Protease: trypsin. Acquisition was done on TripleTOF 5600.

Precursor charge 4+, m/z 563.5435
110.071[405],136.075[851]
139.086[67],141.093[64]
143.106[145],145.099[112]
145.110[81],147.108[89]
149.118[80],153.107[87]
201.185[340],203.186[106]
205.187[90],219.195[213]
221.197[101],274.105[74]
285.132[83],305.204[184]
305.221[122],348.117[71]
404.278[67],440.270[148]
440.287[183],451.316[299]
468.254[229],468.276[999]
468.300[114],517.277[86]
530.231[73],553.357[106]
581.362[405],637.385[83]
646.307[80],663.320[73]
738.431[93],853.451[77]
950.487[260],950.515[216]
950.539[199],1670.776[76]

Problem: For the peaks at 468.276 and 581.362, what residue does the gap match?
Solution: Taking the difference yields 113.086, in agreement with leucine or isoleucine (L/I), residue mass 113.084.

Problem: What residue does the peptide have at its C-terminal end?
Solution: K = lysine.

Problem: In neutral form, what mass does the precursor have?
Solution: M = (m/z − 1.00728) × 4 = 2250.145 Da.

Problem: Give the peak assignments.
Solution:
451.316 y1 +K[+304.2054]
637.385 y3 +GE
738.431 y4 +T
853.451 y5 +D
950.515 y6 +P
1670.776 y12
468.276 b1 +[+304.2054]-Y
581.362 b2 +I
440.287 a1
553.357 a2
274.105 internal DSA
110.071 immonium H
136.075 immonium Y

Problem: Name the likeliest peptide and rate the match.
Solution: [+304.2054]-YIYDSAFHPDTGEK[+304.2054]
Conf.: secure, 99%

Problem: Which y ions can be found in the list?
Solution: y1, y3, y4, y5, y6 and y12.

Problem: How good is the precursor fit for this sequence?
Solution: Compared with the calculated m/z (563.5427), the error amounts to +1.4 ppm.